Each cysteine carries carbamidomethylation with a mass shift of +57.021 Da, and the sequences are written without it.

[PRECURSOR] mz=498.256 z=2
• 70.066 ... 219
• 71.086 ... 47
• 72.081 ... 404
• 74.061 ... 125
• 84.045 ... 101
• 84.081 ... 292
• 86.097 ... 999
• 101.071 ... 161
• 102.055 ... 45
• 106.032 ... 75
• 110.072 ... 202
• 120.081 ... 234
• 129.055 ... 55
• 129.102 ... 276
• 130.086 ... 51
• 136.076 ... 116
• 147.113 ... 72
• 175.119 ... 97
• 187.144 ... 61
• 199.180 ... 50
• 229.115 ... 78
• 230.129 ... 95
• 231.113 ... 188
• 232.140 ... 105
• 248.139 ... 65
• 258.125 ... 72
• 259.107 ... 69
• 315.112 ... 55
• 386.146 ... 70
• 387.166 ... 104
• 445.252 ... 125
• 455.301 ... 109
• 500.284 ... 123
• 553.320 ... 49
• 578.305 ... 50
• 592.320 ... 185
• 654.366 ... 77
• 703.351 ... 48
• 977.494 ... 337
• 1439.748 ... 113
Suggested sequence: QFQFNVGR
Confidence in the match: secure, 99%
Modified residues: none
Matched intensity: 31%
Bonds covered: 4 of 7
Observed mass: 994.497 Da
Peak annotations:
72.081,immonium V
84.045,immonium Q-NH3
101.071,a(1)+
120.081,immonium F
175.119,y(1)+
232.140,y(2)+
248.139,a(2)+
258.125,b(2)-H2O+
259.107,b(2)-NH3+
387.166,b(3)-NH3+
445.252,y(4)+
592.320,y(5)+
703.351,y(6)-NH3+

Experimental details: The sample was prepared from Nematostella vectensis. Enzyme used for proteolysis: trypsin. Spectrometer: Q Exactive. Peaks come from MaxQuant's processed lists, in which most multiply charged fragments are given as 1+.